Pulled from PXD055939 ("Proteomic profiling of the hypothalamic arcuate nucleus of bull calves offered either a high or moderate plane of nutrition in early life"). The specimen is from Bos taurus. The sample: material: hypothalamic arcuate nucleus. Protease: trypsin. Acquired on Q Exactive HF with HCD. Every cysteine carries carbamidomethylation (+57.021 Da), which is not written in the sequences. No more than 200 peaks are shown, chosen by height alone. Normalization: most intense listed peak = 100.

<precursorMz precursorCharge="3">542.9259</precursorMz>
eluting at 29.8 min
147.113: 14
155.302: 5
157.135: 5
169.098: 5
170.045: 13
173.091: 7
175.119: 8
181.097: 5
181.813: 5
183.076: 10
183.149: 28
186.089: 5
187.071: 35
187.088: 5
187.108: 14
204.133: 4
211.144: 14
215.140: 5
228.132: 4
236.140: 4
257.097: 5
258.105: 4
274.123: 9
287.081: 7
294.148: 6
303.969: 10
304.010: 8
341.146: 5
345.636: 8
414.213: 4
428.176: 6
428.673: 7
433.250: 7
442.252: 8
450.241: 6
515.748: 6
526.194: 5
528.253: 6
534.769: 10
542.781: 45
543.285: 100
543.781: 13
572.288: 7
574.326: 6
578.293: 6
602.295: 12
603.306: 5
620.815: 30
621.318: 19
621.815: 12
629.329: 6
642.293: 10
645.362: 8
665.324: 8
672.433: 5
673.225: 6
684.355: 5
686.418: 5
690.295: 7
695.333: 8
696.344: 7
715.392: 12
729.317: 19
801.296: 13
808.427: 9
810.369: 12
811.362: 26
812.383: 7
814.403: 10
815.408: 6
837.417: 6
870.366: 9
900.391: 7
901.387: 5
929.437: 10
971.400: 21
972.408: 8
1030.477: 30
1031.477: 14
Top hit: EAGEPITDDSTNLHK
Confidence: secure
Modified residues: none | Monoisotopic mass: 1625.7533 Da | Precursor mass error: +1.6 ppm | Share of listed intensity explained: 20% | Backbone bonds with an ion: 7 of 14 | Protein: FYVE and coiled-coil domain autophagy adaptor 1 (FYCO1, A0AAA9SH98) | Protein positions: 30-44 | Species: Bos taurus | Measured neutral mass: 1625.756 Da | Order taken from the database: E1-G3, D9-H14
Identified fragments: 620.815 (y11^2) | 1030.477 (y9) | 621.318 (y11^2 iso1) | 1031.477 (y9 iso1) | 147.113 (y1) | 621.815 (y11^2 iso2) | 183.076 (b2-H2O) | 929.437 (y8) | 814.403 (y7) | 173.091 (a2) | 572.288 (y10^2) | 515.748 (y9^2) | 815.408 (y7 iso1) | 258.105 (b3)